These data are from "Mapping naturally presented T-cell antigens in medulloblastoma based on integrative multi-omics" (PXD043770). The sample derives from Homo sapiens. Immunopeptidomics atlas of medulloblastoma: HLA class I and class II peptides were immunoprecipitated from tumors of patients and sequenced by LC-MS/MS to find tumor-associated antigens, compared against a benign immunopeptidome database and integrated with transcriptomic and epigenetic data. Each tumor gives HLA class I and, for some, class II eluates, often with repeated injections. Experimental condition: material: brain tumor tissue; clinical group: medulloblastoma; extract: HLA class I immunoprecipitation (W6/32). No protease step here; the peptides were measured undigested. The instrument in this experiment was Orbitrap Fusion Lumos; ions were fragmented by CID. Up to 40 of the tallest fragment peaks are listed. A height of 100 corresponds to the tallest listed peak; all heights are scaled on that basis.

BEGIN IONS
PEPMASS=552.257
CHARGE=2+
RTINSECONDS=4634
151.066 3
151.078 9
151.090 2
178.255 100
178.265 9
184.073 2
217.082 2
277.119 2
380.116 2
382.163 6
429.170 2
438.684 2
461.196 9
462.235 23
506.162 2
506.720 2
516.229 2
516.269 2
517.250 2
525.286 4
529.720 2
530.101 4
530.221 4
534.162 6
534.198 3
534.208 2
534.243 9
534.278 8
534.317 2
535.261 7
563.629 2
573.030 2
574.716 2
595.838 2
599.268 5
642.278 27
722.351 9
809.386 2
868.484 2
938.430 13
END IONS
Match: LSFNPYSEF (prob. 99%)
Mods: none
Chemical formula: C53H70N10O16
Theoretical neutral mass: 1102.4971 Da
Bonds covered: 4 of 8
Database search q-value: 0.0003
Neutral mass: 1102.499 Da
Identified fragments: y5 (642.278) | b4 (462.235) | b8 (938.430) | b6 (722.351) | y3 (382.163) | y2-H2O (277.119) | b7 (809.386)